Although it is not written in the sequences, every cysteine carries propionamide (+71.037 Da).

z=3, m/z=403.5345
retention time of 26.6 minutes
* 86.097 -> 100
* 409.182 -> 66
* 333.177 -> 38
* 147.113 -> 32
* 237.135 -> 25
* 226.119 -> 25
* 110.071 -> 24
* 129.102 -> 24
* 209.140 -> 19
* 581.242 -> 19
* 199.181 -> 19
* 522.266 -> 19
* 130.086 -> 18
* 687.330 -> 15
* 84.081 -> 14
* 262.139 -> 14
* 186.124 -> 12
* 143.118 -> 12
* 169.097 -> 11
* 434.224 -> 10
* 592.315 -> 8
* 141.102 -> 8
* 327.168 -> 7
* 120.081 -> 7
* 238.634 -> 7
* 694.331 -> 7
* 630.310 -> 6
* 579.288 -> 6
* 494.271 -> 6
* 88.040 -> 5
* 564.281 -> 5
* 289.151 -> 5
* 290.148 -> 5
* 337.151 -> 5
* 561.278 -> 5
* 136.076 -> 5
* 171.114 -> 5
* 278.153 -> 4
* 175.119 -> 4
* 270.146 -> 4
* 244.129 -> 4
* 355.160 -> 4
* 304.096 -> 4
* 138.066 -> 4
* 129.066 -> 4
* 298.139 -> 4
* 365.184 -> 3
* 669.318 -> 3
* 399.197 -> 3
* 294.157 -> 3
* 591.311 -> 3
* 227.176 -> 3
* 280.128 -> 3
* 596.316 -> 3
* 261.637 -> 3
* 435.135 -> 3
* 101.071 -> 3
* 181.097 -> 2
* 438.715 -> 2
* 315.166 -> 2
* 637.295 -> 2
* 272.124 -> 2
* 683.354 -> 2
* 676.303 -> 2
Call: HVGDLGN(-17.03)VTADK
Posterior probability: 0.75
Alternatives: none
Neutral mass: 1207.582 Da
Assignments: immonium K-NH3 (84.081); immonium L/I (86.097); immonium D (88.040); immonium H (110.071); y1-H2O (129.102); y1-NH3 (130.086); int LG-CO (143.118); y1 (147.113); int LG (171.114); a2 (209.140); b2 (237.135); y2-H2O (244.129); b5 2+ (261.637); y2 (262.139); int VGD (272.124); int N(-17.03)VT-H2O (280.128); b6 2+ (290.148); b3 (294.157); int N(-17.03)VT (298.139); y3-H2O (315.166); y3 (333.177); int GN(-17.03)VT (355.160); b4 (409.182); y4 (434.224); b9 2+ (438.715); a5 (494.271); b5 (522.266); b6-H2O (561.278); b6 (579.288); y6 (630.310); y7-H2O (669.318); b7 (676.303); y7 (687.330)

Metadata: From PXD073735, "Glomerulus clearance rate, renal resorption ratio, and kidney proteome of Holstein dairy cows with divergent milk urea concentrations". The material is from Bos taurus. Experimental condition: strain: German Holstein; material: kidney cortex and medulla; medium: total mixed ration, 15% crude protein. Protease for the digest: trypsin. Instrument: Q Exactive HF.